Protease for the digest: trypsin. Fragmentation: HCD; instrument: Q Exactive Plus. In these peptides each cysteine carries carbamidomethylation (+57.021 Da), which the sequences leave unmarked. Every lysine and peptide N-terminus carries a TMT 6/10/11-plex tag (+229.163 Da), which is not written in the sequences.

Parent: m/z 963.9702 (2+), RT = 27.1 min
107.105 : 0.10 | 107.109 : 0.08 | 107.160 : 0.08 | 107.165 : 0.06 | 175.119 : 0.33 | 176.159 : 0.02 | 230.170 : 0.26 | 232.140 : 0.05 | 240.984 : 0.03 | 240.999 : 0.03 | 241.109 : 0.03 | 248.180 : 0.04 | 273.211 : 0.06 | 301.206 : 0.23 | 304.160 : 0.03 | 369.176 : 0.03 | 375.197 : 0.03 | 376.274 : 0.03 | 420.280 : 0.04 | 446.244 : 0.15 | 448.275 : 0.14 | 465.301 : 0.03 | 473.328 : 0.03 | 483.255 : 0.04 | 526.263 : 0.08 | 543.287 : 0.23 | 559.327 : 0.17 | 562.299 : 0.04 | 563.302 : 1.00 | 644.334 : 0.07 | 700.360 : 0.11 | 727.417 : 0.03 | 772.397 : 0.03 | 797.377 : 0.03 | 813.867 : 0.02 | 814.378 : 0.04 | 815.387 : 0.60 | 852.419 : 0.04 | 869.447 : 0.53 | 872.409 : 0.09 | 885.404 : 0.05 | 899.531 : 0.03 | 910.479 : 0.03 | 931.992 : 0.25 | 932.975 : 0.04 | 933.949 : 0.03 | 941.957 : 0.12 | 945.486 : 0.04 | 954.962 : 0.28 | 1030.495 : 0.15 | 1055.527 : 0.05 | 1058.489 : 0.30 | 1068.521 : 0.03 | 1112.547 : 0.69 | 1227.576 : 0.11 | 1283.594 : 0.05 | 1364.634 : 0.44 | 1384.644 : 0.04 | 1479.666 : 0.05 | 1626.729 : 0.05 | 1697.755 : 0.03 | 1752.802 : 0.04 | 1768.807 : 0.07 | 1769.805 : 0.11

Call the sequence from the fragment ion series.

The precursor is at m/z 963.9702, its charge is 2+, and its neutral mass is 1925.926 Da.

In the y series, reading runs from the C-terminus and begins at water plus a proton (19.018):
y1 175.119: +156.101 = R
y2 304.160: +129.041 = E
y3 375.197: +71.037 = A
y5 543.287: +168.090 = a gap (could be A + P, in either order)
y6 644.334: +101.047 = T
y7 772.397: +128.063 = Q
y8 869.447: +97.050 = P
y9 1055.527: +186.080 = W
y10 1112.547: +57.020 = G
y11 1227.576: +115.029 = D
y12 1364.634: +137.058 = H
y13 1479.666: +115.032 = D
y14 1626.729: +147.063 = F
Mass difference, last y ion to MH+: 300.20 = A with the terminal +229.16

The b ladder begins at 1.007 (a proton) and is read from the N-terminus:
b1 301.206: +300.199 = A with the terminal +229.16
b2 448.275: +147.069 = F
b3 563.302: +115.027 = D
b4 700.360: +137.058 = H
b5 815.387: +115.027 = D
b6 872.409: +57.022 = G
b7 1058.489: +186.080 = W
b9 1283.594: +225.105 = a gap (could be P + Q, in either order)
b10 1384.644: +101.050 = T
b ion 1752.802: +368.158 = an open gap
From the final b ion to the full peptide (MH+, water subtracted): 156.12 = R

That gives AFDHDGWPQT(168.090 Da)AER; these steps do not settle the rest.

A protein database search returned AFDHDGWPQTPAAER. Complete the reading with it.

168.090 = PA (calculated 168.090)
Calculated mass 1925.922 Da; observed 1925.926 Da.

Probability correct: 99%
Ion assignments: y1 175.119 | intact tag 230.170 | a1 273.211 | b1 301.206 | y2 304.160 | int PAAE 369.176 | y3 375.197 | a2 420.280 | b2 448.275 | y5-NH3 526.263 | y5 543.287 | b3 563.302 | y6 644.334 | b4 700.360 | y7 772.397 | b5-H2O 797.377 | y14++ 813.867 | b5 815.387 | y8-NH3 852.419 | y8 869.447 | b6 872.409 | p-H2O++ 954.962 | a7 1030.495 | y9 1055.527 | b7 1058.489 | y10 1112.547 | y11 1227.576 | b9 1283.594 | y12 1364.634 | b10 1384.644 | y13 1479.666 | y14 1626.729 | b14 1752.802